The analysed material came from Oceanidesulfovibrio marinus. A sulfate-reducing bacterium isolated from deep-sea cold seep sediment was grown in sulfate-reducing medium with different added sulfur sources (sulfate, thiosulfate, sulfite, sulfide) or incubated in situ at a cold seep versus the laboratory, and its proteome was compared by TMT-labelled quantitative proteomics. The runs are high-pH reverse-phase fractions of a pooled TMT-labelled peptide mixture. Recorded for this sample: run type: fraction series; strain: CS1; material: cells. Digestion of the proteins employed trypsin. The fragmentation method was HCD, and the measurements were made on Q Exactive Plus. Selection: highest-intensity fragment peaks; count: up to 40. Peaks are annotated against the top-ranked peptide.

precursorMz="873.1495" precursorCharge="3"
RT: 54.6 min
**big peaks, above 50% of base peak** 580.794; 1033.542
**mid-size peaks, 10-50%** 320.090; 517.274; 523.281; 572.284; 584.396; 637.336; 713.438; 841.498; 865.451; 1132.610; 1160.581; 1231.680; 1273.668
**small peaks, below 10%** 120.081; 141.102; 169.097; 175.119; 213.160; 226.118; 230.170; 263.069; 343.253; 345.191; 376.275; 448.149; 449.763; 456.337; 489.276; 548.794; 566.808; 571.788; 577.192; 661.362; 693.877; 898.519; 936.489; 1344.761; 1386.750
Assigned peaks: 175.119 (y1); 489.276 (y4); 661.362 (y6); 865.451 (y8); 936.489 (y9); 1033.542 (y10); 517.274 (y10^2); 1132.610 (y11); 566.808 (y11^2); 1231.680 (y12); 1344.761 (y13); 343.253 (b1); 456.337 (b2); 584.396 (b3); 713.438 (b4); 841.498 (b5); 898.519 (b6); 1160.581 (b8); 1273.668 (b9); 1386.750 (b10); 141.102 (int. PA-CO); 169.097 (int. PA); 213.160 (int. LV); 226.118 (int. PAG); 263.069 (int. M(ox)D); 320.090 (int. GM(ox)D); 448.149 (int. QGM(ox)D); 120.081 (Imm-F); 230.170 (tag ion)
Proposed peptide: (tmt)-LLQEQGM(ox)DLLVVPAGFTASQVR
Estimated confidence: confident
Modifications: a TMT 6/10/11-plex tag on the N-terminus and oxidation on M7; Molecular formula: C113[13C]4H194N29[15N]O35S; Explained intensity: 71%; Bond coverage: 16 of 21; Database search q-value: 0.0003; Organism: Oceanidesulfovibrio marinus; Precursor neutral mass: 2616.427 Da